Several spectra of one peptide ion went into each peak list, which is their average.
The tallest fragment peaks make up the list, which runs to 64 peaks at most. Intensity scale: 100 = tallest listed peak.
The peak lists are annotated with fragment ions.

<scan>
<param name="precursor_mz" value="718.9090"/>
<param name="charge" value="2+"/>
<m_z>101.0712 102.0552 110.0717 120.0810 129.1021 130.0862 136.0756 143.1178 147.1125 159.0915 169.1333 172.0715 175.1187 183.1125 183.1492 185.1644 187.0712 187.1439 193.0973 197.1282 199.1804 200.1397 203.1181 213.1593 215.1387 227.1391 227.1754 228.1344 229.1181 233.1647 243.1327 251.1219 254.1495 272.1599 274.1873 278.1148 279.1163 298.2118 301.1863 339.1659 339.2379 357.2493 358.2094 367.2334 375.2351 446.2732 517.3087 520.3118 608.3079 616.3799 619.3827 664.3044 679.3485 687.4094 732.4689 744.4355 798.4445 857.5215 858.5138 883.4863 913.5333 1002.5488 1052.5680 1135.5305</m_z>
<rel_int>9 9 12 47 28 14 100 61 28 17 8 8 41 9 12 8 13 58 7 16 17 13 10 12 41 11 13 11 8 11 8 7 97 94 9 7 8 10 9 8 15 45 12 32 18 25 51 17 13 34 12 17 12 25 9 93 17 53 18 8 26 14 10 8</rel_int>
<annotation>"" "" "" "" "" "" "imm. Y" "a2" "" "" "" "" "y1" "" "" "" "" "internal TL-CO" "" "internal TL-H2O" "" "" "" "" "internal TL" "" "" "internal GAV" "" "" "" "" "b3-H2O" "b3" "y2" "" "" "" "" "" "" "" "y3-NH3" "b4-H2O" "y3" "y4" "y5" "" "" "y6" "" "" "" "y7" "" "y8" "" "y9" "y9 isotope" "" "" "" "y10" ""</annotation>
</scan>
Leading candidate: AVTLY[Dioxidation]LGAVAATVR - 0.99
Matched intensity: 60%
Stretches of unproven order: A1-T3

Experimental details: Organism: Escherichia coli. Fragmentation method: HCD.